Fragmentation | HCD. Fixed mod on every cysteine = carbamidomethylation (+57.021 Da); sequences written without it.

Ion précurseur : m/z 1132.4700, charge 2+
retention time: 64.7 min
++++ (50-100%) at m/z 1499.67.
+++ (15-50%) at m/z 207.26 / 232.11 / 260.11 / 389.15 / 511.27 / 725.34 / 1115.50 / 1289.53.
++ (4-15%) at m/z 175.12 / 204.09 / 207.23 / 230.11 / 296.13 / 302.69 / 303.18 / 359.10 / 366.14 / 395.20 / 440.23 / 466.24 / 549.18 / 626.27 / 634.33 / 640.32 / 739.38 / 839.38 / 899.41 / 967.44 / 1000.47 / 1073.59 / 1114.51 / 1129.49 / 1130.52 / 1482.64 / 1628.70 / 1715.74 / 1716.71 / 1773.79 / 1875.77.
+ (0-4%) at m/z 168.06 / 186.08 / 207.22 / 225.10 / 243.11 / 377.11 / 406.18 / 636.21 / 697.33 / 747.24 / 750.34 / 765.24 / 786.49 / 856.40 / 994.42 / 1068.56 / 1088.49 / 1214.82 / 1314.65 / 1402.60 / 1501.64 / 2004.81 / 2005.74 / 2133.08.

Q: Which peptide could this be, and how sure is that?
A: CVECSEPLCETCVEAHQR
How sure: 0.99

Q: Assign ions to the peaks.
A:
mz,ion
175.12,y(1)
232.11,a(2)
260.11,b(2)
303.18,y(2)
359.10,internal ECS-H2O
377.11,internal ECS
389.15,b(3)
440.23,y(3)
511.27,y(4)
549.18,b(4)
636.21,b(5)
640.32,y(5)
739.38,y(6)
747.24,b(6)-H2O
750.34,y(12)++
765.24,b(6)
899.41,y(7)
1000.47,y(8)
1129.49,y(9)
1289.53,y(10)
1402.60,y(11)
1482.64,y(12)-NH3
1499.67,y(12)
1628.70,y(13)
1715.74,y(14)
1875.77,y(15)
2004.81,y(16)

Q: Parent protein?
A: Transcription intermediary factor 1-beta (TRIM28, Q13263), residues 166 to 183.

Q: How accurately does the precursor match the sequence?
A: Referenced to the computed m/z of 1132.4636, the error is +5.7 ppm.